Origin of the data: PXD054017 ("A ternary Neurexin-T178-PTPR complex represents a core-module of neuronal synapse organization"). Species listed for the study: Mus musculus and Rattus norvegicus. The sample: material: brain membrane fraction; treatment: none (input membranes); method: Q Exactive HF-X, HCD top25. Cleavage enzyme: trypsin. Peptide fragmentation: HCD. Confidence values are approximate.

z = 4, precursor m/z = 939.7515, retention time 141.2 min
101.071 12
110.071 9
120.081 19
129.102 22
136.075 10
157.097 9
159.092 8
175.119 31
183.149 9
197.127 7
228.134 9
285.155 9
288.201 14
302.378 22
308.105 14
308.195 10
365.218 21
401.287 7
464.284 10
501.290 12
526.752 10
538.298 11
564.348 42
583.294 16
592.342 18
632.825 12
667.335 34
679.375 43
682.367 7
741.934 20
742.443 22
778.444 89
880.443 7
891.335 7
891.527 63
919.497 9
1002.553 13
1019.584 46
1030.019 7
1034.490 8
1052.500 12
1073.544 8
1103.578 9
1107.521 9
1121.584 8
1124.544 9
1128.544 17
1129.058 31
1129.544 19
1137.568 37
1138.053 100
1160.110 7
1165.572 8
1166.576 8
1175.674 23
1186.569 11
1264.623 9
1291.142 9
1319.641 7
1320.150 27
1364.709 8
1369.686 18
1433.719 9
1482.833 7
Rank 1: LSTVHEPSSNLVVLEWEHSEPPIGVQIVDYLIR
Match probability: 99%
Other possibilities: none in contention
PTMs: none | Formula: C171H267N43O52 | Precursor mass error: +5.3 ppm | Matched intensity: 71% | Cleavages seen: 17 of 32 | Source protein: Astrotactin-1 (Astn1, Q61137) | Measured neutral mass: 3754.977 Da
Matched peaks: y1 (175.119), y2 (288.201), y3 (401.287), y4 (564.348), y5 (679.375), y6 (778.444), y7 (891.527), y8 (1019.584), y10 (1175.674), y13(2+) (741.934), y28(3+) (1073.544), b5 (538.298), b6 (667.335), b10 (1052.500), b10(2+) (526.752), b11 (1165.572), b11(2+) (583.294), b12(2+) (632.825), b13(2+) (682.367), b20(2+) (1137.568), b23(2+) (1291.142), b24(2+) (1319.641), y8-17 (1002.553), y8-18(2+) (501.290), b10-18 (1034.490), b20-18(2+) (1128.544), int. GV-28 (129.102), int. GV (157.097), int. NL (228.134), int. GVQ (285.155), int. PPI (308.195), int. PPIG (365.218), int. PPIGV (464.284), int. PPIGVQ (592.342), imm. Q (101.071), imm. H (110.071), imm. Y (136.075), imm. W (159.092), y13(2+) iso1 (742.443), b20-18(2+) iso1 (1129.058), b20-18(2+) iso2 (1129.544), b11 iso1 (1166.576)